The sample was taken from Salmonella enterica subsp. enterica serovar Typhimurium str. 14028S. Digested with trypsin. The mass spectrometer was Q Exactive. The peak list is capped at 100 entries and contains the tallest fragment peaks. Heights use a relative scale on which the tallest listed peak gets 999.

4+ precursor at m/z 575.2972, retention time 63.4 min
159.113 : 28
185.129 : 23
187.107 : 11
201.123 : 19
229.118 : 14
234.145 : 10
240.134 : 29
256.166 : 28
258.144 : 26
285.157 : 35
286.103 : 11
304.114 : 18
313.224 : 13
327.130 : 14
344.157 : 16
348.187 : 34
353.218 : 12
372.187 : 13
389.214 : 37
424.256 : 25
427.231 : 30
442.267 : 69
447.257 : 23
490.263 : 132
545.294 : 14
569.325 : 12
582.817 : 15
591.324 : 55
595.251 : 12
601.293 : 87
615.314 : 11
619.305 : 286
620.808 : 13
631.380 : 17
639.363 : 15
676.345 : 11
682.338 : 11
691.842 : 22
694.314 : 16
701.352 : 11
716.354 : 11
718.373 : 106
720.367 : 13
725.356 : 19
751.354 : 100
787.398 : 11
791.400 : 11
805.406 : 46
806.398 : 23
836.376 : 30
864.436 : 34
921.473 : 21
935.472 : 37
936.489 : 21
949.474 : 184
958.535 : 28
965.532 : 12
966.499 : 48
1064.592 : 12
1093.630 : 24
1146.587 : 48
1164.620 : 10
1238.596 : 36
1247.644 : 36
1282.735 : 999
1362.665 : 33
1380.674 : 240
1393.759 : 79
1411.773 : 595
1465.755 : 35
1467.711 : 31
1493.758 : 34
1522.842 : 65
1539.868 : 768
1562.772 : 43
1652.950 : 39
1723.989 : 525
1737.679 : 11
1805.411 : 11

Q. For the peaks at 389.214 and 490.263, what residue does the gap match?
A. gap=101.049; residue=threonine (T); residue mass=101.048

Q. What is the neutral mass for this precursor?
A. It comes to 2297.160 Da, via (m/z − 1.00728) × 4.

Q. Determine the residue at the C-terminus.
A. Lysine (K).

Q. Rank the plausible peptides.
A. AALVDHDNIKSTDISVETNQK (prob. 0.99)

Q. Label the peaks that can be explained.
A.
b3: 256.166
y2-NH3: 258.144
internal-STD-H2O: 286.103
internal-STD: 304.114
internal-TNQ: 344.157
y3-NH3: 372.187
y3: 389.214
y4: 490.263
y5-H2O: 601.293
y5: 619.305
y6-NH3: 701.352
y6: 718.373
y7-H2O: 787.398
y7: 805.406
a9: 921.473
b9: 949.474
b11-H2O: 1146.587
b12-H2O: 1247.644
b13-H2O: 1362.665
b13: 1380.674
b14: 1493.758
b15-H2O: 1562.772

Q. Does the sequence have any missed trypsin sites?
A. Number missed: 1, directly after K10.

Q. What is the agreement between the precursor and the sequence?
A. Referenced to the computed m/z of 575.2948, the error is +4.2 ppm.

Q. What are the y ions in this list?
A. y3, y4, y5, y6 and y7.

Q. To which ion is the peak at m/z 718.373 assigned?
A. The signal at m/z 718.373 is annotated y6: the last 6 residues (VETNQK), charge 1+.